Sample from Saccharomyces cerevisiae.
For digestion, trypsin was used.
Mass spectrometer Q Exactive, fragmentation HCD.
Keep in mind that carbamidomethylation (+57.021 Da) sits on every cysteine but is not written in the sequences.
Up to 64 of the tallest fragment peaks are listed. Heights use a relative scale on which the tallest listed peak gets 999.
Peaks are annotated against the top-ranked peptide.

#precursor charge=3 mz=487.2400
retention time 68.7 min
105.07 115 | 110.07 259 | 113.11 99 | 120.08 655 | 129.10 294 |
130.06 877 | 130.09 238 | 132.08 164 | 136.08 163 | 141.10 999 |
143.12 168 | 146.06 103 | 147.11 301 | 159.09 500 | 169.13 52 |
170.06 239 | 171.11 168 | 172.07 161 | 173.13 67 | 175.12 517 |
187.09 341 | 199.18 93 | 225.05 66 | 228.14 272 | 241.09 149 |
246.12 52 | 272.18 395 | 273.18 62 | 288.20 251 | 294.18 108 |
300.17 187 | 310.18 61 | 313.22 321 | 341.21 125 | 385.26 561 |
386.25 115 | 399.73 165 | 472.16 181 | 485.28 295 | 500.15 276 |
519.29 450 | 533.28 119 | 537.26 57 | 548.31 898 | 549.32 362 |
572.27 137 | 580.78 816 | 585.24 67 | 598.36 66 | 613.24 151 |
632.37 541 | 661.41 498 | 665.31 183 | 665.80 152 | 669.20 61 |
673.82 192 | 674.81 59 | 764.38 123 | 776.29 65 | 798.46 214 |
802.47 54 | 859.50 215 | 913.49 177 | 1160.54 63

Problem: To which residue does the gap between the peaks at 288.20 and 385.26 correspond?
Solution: Gap: 97.06 | Match: proline (P) | Residue mass: 97.05

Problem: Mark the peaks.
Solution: Imm-H (110.07), Imm-Y (136.08), Imm-W (159.09), y_1 (175.12), a_2 (272.18), y_2 (288.20), b_2 (300.17), y_3 (385.26), y_6 2+ (399.73), internal-SCDH (500.15), y_8 2+ (537.26), y_4 (548.31), y_9-NH3 2+ (572.27), y_9 2+ (580.78), y_5 (661.41), y_10-NH3 2+ (665.31), y_10 2+ (673.82), y_6 (798.46), y_7 (913.49), y_9 (1160.54)

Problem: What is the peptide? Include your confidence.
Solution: LWSCDHIYPLR
Probability: 99%
Competing matches: n/a

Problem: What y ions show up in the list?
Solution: y1, y2, y3, y4, y5, y6, y7, y8, y9 and y10.

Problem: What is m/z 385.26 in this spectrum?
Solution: Peak at m/z 385.26, assigned y_3: the last 3 residues (PLR), charge 1+.